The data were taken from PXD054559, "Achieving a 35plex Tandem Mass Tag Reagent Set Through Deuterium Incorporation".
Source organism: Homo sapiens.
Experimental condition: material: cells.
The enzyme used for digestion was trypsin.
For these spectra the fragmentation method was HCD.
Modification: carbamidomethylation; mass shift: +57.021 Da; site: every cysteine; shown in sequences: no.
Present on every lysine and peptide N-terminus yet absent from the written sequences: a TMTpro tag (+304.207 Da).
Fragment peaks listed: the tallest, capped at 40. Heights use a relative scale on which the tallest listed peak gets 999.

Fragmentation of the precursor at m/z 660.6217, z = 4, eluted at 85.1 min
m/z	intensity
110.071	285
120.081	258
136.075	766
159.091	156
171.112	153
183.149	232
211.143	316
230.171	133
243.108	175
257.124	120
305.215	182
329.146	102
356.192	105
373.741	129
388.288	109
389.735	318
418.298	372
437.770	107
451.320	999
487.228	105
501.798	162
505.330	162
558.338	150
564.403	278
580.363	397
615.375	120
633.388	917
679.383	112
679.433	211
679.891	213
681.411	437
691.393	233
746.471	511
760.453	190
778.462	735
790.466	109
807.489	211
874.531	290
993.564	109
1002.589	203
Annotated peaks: 136.08 = imm(Y), 183.15 = int PL-CO, 211.14 = int PL, 243.11 = int NQ, 257.12 = int QQ, 305.22 = tag ion, 356.19 = int QLN, 389.74 = y4++, 418.30 = b1, 451.32 = y1, 505.33 = b2, 580.36 = y2, 615.38 = b3-H2O, 633.39 = b3, 681.41 = y3, 746.47 = b4, 760.45 = y4-H2O, 778.46 = y4, 874.53 = b5, 1002.59 = b6
Peptide call: ISQIQQLNQMPLYPTEK (very strong)
Monoisotopic mass: 2638.4650 Da
Error: -2.7 ppm
Explained intensity: 69%
Organism: Homo sapiens
Neutral mass: 2638.458 Da
Stretches of unproven order: L7-Y13